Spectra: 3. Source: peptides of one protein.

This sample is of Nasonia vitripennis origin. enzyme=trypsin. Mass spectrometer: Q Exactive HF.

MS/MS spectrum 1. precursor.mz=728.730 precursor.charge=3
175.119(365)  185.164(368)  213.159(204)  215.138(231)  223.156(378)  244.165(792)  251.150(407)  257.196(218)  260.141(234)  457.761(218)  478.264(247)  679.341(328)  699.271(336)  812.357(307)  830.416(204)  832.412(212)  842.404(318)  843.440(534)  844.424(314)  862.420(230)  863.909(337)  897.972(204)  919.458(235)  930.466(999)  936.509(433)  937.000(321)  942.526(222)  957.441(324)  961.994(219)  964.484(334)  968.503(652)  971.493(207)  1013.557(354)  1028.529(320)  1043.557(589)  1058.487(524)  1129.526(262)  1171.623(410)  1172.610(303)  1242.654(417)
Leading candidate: KKLTDEQVAQLSDHLSFPK - 99%
Ions assigned:
175.119(365) [n/a]  185.164(368) [n/a]  213.159(204) [n/a]  215.138(231) [internal LT]  223.156(378) [internal HL-CO]  244.165(792) [y2]  251.150(407) [internal HL]  257.196(218) [b2]  260.141(234) [n/a]  457.761(218) [n/a]  478.264(247) [y4]  679.341(328) [n/a]  699.271(336) [n/a]  812.357(307) [n/a]  830.416(204) [n/a]  832.412(212) [n/a]  842.404(318) [n/a]  843.440(534) [y7]  844.424(314) [n/a]  862.420(230) [n/a]  863.909(337) [n/a]  897.972(204) [n/a]  919.458(235) [n/a]  930.466(999) [y8]  936.509(433) [n/a]  937.000(321) [n/a]  942.526(222) [b8]  957.441(324) [n/a]  961.994(219) [b17-H2O 2+]  964.484(334) [y17 2+]  968.503(652) [n/a]  971.493(207) [n/a]  1013.557(354) [b9]  1028.529(320) [y18 2+]  1043.557(589) [y9]  1058.487(524) [n/a]  1129.526(262) [n/a]  1171.623(410) [y10]  1172.610(303) [n/a]  1242.654(417) [y11]

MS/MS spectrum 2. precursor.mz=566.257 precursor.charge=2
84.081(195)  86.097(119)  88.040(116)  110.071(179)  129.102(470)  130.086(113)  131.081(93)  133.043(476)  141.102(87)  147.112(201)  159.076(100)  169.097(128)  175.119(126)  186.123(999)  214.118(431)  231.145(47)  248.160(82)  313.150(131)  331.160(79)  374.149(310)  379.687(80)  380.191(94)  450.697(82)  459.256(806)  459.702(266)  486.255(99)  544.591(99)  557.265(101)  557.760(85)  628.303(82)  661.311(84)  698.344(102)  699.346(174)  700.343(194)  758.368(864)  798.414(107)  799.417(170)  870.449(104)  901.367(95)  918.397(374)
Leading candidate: NVC(+57.02)PSDPNTK - 99%
Ions assigned:
84.081(195) [immonium K-NH3]  86.097(119) [n/a]  88.040(116) [immonium D]  110.071(179) [n/a]  129.102(470) [y1-H2O]  130.086(113) [y1-NH3]  131.081(93) [n/a]  133.043(476) [immonium C(cam)]  141.102(87) [n/a]  147.112(201) [y1]  159.076(100) [n/a]  169.097(128) [n/a]  175.119(126) [n/a]  186.123(999) [a2]  214.118(431) [b2]  231.145(47) [n/a]  248.160(82) [y2]  313.150(131) [internal PNT]  331.160(79) [y6 2+]  374.149(310) [b3]  379.687(80) [y7 2+]  380.191(94) [n/a]  450.697(82) [y8-H2O 2+]  459.256(806) [y4]  459.702(266) [y8 2+]  486.255(99) [n/a]  544.591(99) [n/a]  557.265(101) [n/a]  557.760(85) [n/a]  628.303(82) [n/a]  661.311(84) [y6]  698.344(102) [n/a]  699.346(174) [n/a]  700.343(194) [n/a]  758.368(864) [y7]  798.414(107) [n/a]  799.417(170) [n/a]  870.449(104) [n/a]  901.367(95) [y8-NH3]  918.397(374) [y8]

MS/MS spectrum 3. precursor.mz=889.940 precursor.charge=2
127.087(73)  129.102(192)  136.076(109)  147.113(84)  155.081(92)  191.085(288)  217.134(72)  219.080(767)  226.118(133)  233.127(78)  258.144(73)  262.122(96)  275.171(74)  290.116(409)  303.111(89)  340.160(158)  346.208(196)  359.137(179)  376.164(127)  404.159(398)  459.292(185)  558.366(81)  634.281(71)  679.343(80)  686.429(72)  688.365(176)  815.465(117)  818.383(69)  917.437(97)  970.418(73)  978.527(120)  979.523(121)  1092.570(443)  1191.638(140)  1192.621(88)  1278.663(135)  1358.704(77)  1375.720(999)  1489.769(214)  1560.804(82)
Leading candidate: M(+15.99)AANPSVNYEQVLAQK - 99%
Ions assigned:
127.087(73) [n/a]  129.102(192) [y1-H2O]  136.076(109) [immonium Y]  147.113(84) [y1]  155.081(92) [b2-CH4SO]  191.085(288) [a2]  217.134(72) [n/a]  219.080(767) [b2]  226.118(133) [b3-CH4SO]  233.127(78) [n/a]  258.144(73) [y2-NH3]  262.122(96) [a3]  275.171(74) [y2]  290.116(409) [b3]  303.111(89) [n/a]  340.160(158) [b4-CH4SO]  346.208(196) [y3]  359.137(179) [n/a]  376.164(127) [a4]  404.159(398) [b4]  459.292(185) [y4]  558.366(81) [y5]  634.281(71) [n/a]  679.343(80) [n/a]  686.429(72) [y6]  688.365(176) [y12 2+]  815.465(117) [y7]  818.383(69) [n/a]  917.437(97) [n/a]  970.418(73) [n/a]  978.527(120) [y8]  979.523(121) [y8 iso1]  1092.570(443) [y9]  1191.638(140) [y10]  1192.621(88) [n/a]  1278.663(135) [y11]  1358.704(77) [y12-NH3]  1375.720(999) [y12]  1489.769(214) [y13]  1560.804(82) [y14]

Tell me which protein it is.
Sulfotransferase domain-containing protein (100116480, A0A7M7GCU1).

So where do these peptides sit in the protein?
KKLTDEQVAQLSDHLSFPK (238-256), MAANPSVNYEQVLAQK (257-272), NVCPSDPNTK (273-282).

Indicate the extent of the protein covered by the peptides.
The peptides cover 45 of the 326 residues, i.e. 14%.